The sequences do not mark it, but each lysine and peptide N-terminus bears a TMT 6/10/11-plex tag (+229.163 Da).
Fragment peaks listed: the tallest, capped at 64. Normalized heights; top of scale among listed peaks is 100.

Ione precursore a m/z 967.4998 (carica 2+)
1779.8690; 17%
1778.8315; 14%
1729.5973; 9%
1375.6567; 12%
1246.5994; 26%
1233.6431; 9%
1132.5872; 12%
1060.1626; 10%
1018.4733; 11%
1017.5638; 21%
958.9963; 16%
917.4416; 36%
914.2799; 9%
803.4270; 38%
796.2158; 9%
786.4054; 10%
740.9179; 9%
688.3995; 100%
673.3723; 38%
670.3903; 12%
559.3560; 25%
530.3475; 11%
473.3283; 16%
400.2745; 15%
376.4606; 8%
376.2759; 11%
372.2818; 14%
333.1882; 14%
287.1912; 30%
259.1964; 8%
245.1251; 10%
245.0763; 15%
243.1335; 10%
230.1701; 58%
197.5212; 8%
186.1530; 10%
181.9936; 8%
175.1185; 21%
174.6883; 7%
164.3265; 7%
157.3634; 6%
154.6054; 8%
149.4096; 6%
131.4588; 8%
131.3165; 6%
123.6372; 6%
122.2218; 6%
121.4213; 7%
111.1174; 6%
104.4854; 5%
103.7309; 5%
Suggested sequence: GLGTDEDTLDEILASR
Est. probability: 99%
Mods: only the fixed ones | Observed mass: 1932.985 Da | Residues whose order the peaks leave open: G3-D5, T8-L9, A14-S15
Interpreted peaks: y1 175.12 | y3 333.19 | y5 559.36 | y6 688.40 | y7 803.43 | y9 1017.56 | y10 1132.59 | b1 287.19 | b2 400.27 | b5 673.37 | b7 917.44 | b10 1246.60 | b11 1375.66 | y2-NH3 245.13 | y6-H2O 670.39 | y7-NH3 786.41 | a1 259.20 | a2 372.28 | precursor-NH3^2 959.00 | int EI 243.13 | int DE 245.08 | whole tag 230.17

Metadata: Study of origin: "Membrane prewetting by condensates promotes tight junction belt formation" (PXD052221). The origin of the sample is Canis lupus familiaris. Sample conditions: strain: MDCK-II. Proteins were subjected to digestion with trypsin. Measurements were performed with Orbitrap Fusion Lumos as the instrument.